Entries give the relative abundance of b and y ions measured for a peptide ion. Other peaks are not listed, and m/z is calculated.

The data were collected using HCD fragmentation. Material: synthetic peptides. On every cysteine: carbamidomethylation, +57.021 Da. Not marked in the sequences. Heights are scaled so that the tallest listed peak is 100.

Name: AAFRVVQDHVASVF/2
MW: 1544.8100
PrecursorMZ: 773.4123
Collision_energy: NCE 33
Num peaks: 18
143.081 1 b2
166.086 3 y1
265.155 3 y2
444.240 1 b8²⁺
446.251 2 b4
512.770 100 b9²⁺
545.319 1 b5
562.304 38 b10²⁺
597.823 36 b11²⁺
641.339 24 b12²⁺
644.388 5 b6
659.351 2 y6
690.873 3 b13²⁺
772.446 7 b7
887.473 39 b8
1024.532 15 b9
1123.601 3 b10
1194.638 1 b11

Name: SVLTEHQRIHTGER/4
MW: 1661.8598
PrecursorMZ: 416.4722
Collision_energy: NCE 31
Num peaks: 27
175.119 12 y1
187.108 23 b2
231.619 1 y4²⁺
300.148 3 y5²⁺
300.192 1 b3
304.162 1 y2
334.174 1 b6²⁺
356.690 1 y6²⁺
361.183 7 y3
378.536 34 y9³⁺
401.219 1 b10³⁺
421.550 13 y10³⁺
434.741 10 y7²⁺
455.232 64 y11³⁺
462.231 16 y4
476.254 1 b8²⁺
492.927 100 y12³⁺
498.770 37 y8²⁺
525.950 3 y13³⁺
530.282 1 b5
567.300 58 y9²⁺
599.290 7 y5
631.821 59 y10²⁺
682.345 62 y11²⁺
712.374 3 y6
738.887 2 y12²⁺
744.881 1 b13²⁺

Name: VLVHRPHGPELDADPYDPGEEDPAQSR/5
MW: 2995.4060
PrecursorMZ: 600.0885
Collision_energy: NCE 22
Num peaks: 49
175.119 1 y1
195.608 1 y3²⁺
213.160 1 b2
231.127 1 y4²⁺
262.151 5 y2
279.653 61 y5²⁺
337.167 8 y6²⁺
390.210 17 y3
401.688 2 y7²⁺
420.254 1 b7²⁺
449.287 1 b4
450.914 5 b12³⁺
461.247 9 y4
466.209 1 y8²⁺
474.593 3 b13³⁺
494.720 1 y9²⁺
512.935 25 b14³⁺
543.247 39 y10²⁺
545.286 11 b15³⁺
558.299 51 y5
561.812 4 b10²⁺
599.641 5 b16³⁺
600.760 52 y11²⁺
605.388 1 b5
618.354 5 b11²⁺
637.983 9 b17³⁺
670.334 2 b18³⁺
673.326 11 y6
675.867 17 b12²⁺
682.292 1 y12²⁺
689.341 2 b19³⁺
711.386 15 b13²⁺
730.818 20 y13²⁺
732.355 4 b20³⁺
768.900 100 b14²⁺
775.370 1 b21³⁺
802.369 6 y7
813.712 2 b22³⁺
817.426 10 b15²⁺
839.500 1 b7
896.521 1 b8
898.958 10 b16²⁺
931.412 1 y8
956.471 43 b17²⁺
988.433 2 y9
1033.508 2 b19²⁺
1085.486 3 y10
1098.029 1 b20²⁺
1200.513 1 y11

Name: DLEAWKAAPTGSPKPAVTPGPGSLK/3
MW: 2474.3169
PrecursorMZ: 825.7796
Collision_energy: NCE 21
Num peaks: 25
147.113 12 y1
229.118 19 b2
260.197 9 y2
358.161 32 b3
429.198 53 b4
512.295 18 y11²⁺
615.277 35 b5
624.869 40 y13²⁺
655.377 32 y7
743.372 9 b6
756.425 20 y8
795.946 53 y17²⁺
814.409 32 b7
831.465 52 y18²⁺
860.457 10 b17²⁺
866.983 95 y19²⁺
885.446 33 b8
910.981 13 b18²⁺
931.031 69 y20²⁺
1023.583 100 y11
1024.070 29 y21²⁺
1059.589 11 y22²⁺
1165.113 8 b24²⁺
1227.600 27 b12
1248.731 12 y13

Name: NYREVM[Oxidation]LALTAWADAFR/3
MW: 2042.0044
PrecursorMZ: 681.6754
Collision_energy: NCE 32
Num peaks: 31
175.119 13 y1
278.114 1 b2
322.187 5 y2
331.666 1 b5²⁺
383.188 7 y6²⁺
393.224 28 y3
405.184 41 b6²⁺
434.215 2 b3
461.726 42 b7²⁺
497.245 36 b8²⁺
508.251 26 y4
553.787 6 b9²⁺
563.257 1 b4
579.289 54 y5
604.311 11 b10²⁺
639.829 1 b11²⁺
662.326 10 b5
732.869 2 b12²⁺
765.368 100 y6
809.361 33 b6
836.405 58 y7
883.456 1 y15²⁺
922.445 18 b7
937.453 58 y8
993.482 46 b8
1050.537 29 y9
1106.566 11 b9
1121.574 4 y10
1207.614 3 b10
1234.658 1 y11
1278.651 10 b11

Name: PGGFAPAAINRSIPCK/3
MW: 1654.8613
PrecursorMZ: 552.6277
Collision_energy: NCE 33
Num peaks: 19
147.113 57 y1
155.081 49 b2
212.103 39 b3
307.143 19 y2
359.171 18 b4
404.196 100 y3
430.208 31 b5
517.280 9 y4
529.792 8 y9²⁺
565.311 11 y10²⁺
570.301 14 b12²⁺
613.837 89 y11²⁺
626.844 11 b13²⁺
649.356 33 y12²⁺
675.370 45 b14²⁺
751.401 19 y14²⁺
779.912 30 y15²⁺
874.456 23 y7
1226.667 29 y11

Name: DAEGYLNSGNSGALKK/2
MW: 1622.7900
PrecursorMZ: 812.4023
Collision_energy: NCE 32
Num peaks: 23
147.113 13 y1
187.071 56 b2
275.208 17 y2
316.114 24 b3
373.135 48 b4
388.292 8 y3
459.329 5 y4
516.350 12 y5
536.199 26 b5
544.807 13 y11²⁺
603.382 11 y6
626.338 13 y12²⁺
649.283 9 b6
654.849 23 y13²⁺
717.425 6 y7
719.370 13 y14²⁺
754.889 6 y15²⁺
774.447 29 y8
861.479 51 y9
975.522 100 y10
1088.606 84 y11
1251.669 17 y12
1308.691 27 y13